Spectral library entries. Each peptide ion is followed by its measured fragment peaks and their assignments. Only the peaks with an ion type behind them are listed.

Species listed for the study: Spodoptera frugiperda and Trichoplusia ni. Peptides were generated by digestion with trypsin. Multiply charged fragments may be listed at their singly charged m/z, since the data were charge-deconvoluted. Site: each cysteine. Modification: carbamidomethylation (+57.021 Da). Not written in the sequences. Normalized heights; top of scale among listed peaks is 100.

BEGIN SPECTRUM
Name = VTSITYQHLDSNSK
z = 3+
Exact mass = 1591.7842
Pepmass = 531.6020
mass/charge  RA (%)  annotation
129.10  6  y1-H2O
130.09  2  y1-NH3
136.08  2  immonium Y
147.11  6  y1
173.13  57  a2
183.11  7  b2-H2O
189.09  5  int. TS
201.12  31  b2
216.14  2  y2-H2O
234.15  8  y2
237.12  6  int. TY-CO
265.12  2  int. TY
270.15  8  b3-H2O
284.16  9  int. TSI-H2O
292.13  2  int. YQ
302.17  10  int. TSI
348.19  2  y3
400.70  5  y7²⁺
403.22  3  int. TSIT
435.22  17  y4
455.72  4  y8-H2O²⁺
464.73  2  y8²⁺
550.25  18  y5
588.28  5  y10-NH3²⁺
663.34  18  y6
800.39  47  y7
910.44  4  y8-H2O
911.43  7  y8-NH3
928.45  17  y8
1091.52  13  y9
1175.54  5  y10-NH3
1192.56  100  y10
1305.65  23  y11
1374.67  13  y12-H2O
1392.68  71  y12
1493.73  45  y13
END SPECTRUM
Estimated probability: 99%

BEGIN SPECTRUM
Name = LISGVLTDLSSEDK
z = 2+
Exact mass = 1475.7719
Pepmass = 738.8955
mass/charge  RA (%)  annotation
129.10  4  y1-H2O
130.09  3  y1-NH3
147.11  2  y1
187.14  27  int. LT-CO
199.18  61  a2
201.12  6  int. IS
215.14  4  int. LT
227.18  20  b2
244.13  12  y2-H2O
258.14  2  int. ISG
262.14  3  y2
357.21  9  int. ISGV
470.30  5  b5
478.21  9  y4
565.24  12  y5
678.33  11  y6
793.37  15  y7
894.41  30  y8
1007.49  52  y9
1163.59  18  y11
1232.61  3  y12-H2O
1233.58  3  y12-NH3
1250.61  100  y12
END SPECTRUM
Estimated probability: 99%